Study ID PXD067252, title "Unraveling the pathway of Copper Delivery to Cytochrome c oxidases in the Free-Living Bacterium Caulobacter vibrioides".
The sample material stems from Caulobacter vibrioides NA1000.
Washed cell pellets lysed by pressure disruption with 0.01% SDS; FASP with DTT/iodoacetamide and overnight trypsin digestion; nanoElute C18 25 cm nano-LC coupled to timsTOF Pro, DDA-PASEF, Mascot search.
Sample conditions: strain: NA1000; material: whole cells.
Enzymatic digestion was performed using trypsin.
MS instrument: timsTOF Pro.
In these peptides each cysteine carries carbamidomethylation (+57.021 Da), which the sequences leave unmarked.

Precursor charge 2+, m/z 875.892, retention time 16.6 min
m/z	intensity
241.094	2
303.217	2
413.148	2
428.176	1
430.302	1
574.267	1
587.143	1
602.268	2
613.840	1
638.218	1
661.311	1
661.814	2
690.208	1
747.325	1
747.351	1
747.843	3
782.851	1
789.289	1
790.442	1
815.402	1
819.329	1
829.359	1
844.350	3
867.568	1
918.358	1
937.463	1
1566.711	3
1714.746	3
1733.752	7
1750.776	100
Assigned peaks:
303.217  y2+ +KR
661.311  y11++
747.325  y13++ +GD
782.851  y14++ +A
602.268  b6+
574.267  a6+
1750.776  precursor+
Peptide call: WAGDTATDENHYSKR (highly likely)
Elemental formula: C74H107N23O27
Bond coverage: 5 of 14
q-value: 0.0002
Protein: Ubiquinone biosynthesis protein COQ9 (CCNA_03405, A0A0H3CD66)
Protein positions: 148-162
Organism: Caulobacter vibrioides
Measured neutral mass: 1749.769 Da
Order not fixed by the main ion series: G3-D4, T5-A6, T7-S13, K14-R15